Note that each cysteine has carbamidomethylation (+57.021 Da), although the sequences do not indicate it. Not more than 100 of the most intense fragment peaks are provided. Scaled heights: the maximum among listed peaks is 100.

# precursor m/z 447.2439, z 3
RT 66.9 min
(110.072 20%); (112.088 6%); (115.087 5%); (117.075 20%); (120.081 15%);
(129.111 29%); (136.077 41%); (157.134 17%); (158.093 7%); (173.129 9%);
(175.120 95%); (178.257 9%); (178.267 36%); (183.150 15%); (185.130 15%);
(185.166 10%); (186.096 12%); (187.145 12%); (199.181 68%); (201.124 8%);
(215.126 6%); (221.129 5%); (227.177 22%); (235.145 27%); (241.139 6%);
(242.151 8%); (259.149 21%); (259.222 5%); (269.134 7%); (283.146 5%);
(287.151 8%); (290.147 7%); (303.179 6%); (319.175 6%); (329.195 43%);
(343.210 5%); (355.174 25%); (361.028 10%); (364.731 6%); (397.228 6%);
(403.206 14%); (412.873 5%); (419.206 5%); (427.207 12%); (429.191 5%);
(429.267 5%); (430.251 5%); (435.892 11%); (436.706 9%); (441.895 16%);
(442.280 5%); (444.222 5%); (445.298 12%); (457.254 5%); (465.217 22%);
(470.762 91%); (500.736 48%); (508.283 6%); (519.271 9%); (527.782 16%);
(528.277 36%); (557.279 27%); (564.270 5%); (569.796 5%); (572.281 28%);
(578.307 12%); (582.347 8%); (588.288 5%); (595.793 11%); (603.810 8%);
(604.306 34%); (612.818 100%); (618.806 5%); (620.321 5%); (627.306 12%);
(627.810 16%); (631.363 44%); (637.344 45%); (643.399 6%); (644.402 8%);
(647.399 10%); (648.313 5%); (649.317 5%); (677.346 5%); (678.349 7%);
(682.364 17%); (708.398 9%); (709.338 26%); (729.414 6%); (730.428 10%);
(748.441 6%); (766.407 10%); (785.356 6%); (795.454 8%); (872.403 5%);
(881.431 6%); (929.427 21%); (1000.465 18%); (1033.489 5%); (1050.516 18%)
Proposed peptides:
- LIIAGYHQDGPR (99%)
Modified residues: none
Elemental formula: C60H94N18O17
Theoretical neutral mass: 1338.7044 Da
Error: +4.1 ppm
Taxon: Rhizobium etli
Order taken from the database: G10-P11
Peak annotations:
* 110.072 = Imm-H
* 112.088 = Imm-R-17
* 136.077 = Imm-Y
* 158.093 = y1-17
* 175.120 = y1
* 199.181 = a2
* 227.177 = b2
* 242.151 = internal IAG
* 329.195 = y3
* 355.174 = y6^2+
* 429.191 = internal YHQ
* 436.706 = y7^2+
* 444.222 = y4
* 465.217 = y8^2+
* 500.736 = y9^2+
* 557.279 = y10^2+
* 572.281 = y5
* 709.338 = y6
* 872.403 = y7
* 929.427 = y8
* 1000.465 = y9

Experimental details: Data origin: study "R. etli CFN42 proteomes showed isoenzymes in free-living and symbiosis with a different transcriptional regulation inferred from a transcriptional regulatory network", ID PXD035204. The sample was prepared from Rhizobium etli CFN 42. Sample details: strain: CFN42; material: bacteroids from root nodules; setting: symbiosis with Phaseolus vulgaris; time: 18 days post-inoculation. Protein cleavage by trypsin. Spectra were recorded on LTQ using HCD fragmentation.